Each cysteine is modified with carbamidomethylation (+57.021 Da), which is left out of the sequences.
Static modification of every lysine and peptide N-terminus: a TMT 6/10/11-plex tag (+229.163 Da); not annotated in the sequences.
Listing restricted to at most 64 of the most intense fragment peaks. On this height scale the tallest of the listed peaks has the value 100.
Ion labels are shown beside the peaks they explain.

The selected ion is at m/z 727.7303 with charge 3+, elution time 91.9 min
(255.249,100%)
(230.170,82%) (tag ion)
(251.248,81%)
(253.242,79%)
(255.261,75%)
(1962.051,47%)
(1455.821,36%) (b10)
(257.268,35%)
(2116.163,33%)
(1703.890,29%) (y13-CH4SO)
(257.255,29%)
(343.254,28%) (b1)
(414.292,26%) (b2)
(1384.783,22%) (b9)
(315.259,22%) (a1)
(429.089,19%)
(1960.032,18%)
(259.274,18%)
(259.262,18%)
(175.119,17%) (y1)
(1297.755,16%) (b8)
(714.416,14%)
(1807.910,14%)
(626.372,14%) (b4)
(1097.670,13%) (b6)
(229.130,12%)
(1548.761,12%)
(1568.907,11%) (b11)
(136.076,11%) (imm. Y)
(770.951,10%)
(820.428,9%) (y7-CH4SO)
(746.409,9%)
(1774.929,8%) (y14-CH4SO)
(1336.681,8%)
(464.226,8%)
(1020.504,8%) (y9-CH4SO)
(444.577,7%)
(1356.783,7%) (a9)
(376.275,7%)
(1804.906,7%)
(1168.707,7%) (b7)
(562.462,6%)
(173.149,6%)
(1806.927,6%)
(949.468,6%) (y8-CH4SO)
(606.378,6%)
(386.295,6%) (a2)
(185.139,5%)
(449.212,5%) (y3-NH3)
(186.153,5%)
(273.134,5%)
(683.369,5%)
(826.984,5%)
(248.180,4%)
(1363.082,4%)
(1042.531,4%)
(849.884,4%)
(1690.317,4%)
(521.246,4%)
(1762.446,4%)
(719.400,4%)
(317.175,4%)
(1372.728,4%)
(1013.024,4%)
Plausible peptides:
- LAPDNKAESALM[Oxidation]YQR [high]
Modifications: oxidation on M12 | Elemental formula: C89[13C]8H159N23[15N]2O29S | Calculated monoisotopic mass: 2180.1665 Da | Precursor mass error: +1.2 ppm | Share of listed intensity explained: 34% | Source protein: Glutathione S-transferase rho (A0A3Q2E7J5) | Location: 133-147 | Residues the ladder does not order: P3-D4, N5-K6, M12-Q14

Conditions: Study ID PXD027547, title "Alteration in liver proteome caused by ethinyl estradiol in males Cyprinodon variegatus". Sample: Cyprinodon variegatus. Sample details: run type: fraction series; material: liver; sex: male; TMT mix: 5 ethinyl estradiol 100 ng/L pools and 5 solvent control (DMSO) pools; time: 7 days exposure. Digestion was done with trypsin. Data acquired on LTQ Orbitrap Elite.